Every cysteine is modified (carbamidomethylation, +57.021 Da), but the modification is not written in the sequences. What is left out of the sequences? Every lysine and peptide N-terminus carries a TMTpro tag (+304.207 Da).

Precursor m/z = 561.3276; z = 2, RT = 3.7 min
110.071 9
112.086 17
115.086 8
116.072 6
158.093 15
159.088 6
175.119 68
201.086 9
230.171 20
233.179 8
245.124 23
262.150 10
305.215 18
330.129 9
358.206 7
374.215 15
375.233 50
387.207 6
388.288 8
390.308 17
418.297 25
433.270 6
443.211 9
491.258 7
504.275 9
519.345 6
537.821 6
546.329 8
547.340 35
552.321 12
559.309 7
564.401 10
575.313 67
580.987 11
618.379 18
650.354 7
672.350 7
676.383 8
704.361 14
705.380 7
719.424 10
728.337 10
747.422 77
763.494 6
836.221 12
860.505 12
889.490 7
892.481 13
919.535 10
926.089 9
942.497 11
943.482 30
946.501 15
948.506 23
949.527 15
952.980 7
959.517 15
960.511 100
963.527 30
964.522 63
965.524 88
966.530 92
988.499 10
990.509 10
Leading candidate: LEAELSR (confidence 99%)
PTMs: only the fixed ones
Chemical formula: C42[13C]7H85N11[15N]2O16
Share of listed intensity explained: 41%
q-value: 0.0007
Neutral mass: 1120.641 Da
Ion assignments:
175.119,y1
262.150,y2
375.233,y3
504.275,y4
575.313,y5
704.361,y6
418.297,b1
547.340,b2
618.379,b3
747.422,b4
860.505,b5
158.093,y1-NH3
245.124,y2-NH3
358.206,y3-NH3
390.308,a1
519.345,a2
719.424,a4
552.321,precursor-H2O++
330.129,int(EAE)
443.211,int(EAEL)
112.086,imm. R-NH3
305.215,tag ion

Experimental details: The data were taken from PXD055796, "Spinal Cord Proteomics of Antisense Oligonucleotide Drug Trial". The sample was prepared from Homo sapiens. Sample details: run type: fraction series; material: spinal cord tissue; extract: high-pH reversed-phase peptide fraction; fraction: 54. Digestion was done with trypsin. Data were collected with HCD fragmentation on Orbitrap Astral.